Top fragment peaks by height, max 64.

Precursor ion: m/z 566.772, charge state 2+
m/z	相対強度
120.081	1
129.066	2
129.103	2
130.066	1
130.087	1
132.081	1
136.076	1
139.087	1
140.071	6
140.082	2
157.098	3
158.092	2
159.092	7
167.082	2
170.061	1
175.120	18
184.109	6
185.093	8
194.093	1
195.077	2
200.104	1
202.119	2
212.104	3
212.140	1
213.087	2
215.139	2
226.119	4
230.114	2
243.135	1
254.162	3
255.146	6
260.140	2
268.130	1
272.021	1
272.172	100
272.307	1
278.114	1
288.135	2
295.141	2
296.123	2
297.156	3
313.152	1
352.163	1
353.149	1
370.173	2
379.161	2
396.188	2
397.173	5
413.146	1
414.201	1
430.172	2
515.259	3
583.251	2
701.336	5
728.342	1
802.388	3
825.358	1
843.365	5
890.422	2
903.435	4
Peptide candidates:
- QTTTWQDPR: confident, 99%
PTMs: none; Chemical formula: C48H73N15O17; Monoisotopic mass: 1131.5309 Da; Matched intensity: 68%; Backbone bonds with an ion: 6 of 8; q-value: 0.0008; Protein: Transcriptional coactivator YAP1 (YAP1, P46937); Position in protein: 195-203; Taxon: Homo sapiens; Neutral mass: 1131.529 Da
Peaks accounted for:
| m/z | ion |
|---|---|
| 175.120 | y1 |
| 272.172 | y2 |
| 515.259 | y4 |
| 701.336 | y5 |
| 802.388 | y6 |
| 903.435 | y7 |
| 230.114 | b2 |
| 158.092 | y1-NH3 |
| 254.162 | y2-H2O |
| 255.146 | y2-NH3 |
| 370.173 | y3-NH3 |
| 212.104 | b2-H2O |
| 213.087 | b2-NH3 |
| 313.152 | b3-H2O |
| 414.201 | b4-H2O |
| 728.342 | b6-H2O |
| 843.365 | b7-H2O |
| 202.119 | a2 |
| 260.140 | int(TW-CO) |
| 288.135 | int(TW) |
| 430.172 | int(WQD) |
| 159.092 | imm(W) |

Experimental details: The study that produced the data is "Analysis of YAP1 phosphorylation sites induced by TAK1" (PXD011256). The sample comes from Homo sapiens. Sample conditions: strain: HEK293T; material: cells; genotype: Flag-YAP with HA-TAK1 kinase-dead overexpression; extract: anti-Flag immunoprecipitate (YAP). Digestion was done with trypsin. MS/MS on LTQ Orbitrap Elite, fragmentation by HCD.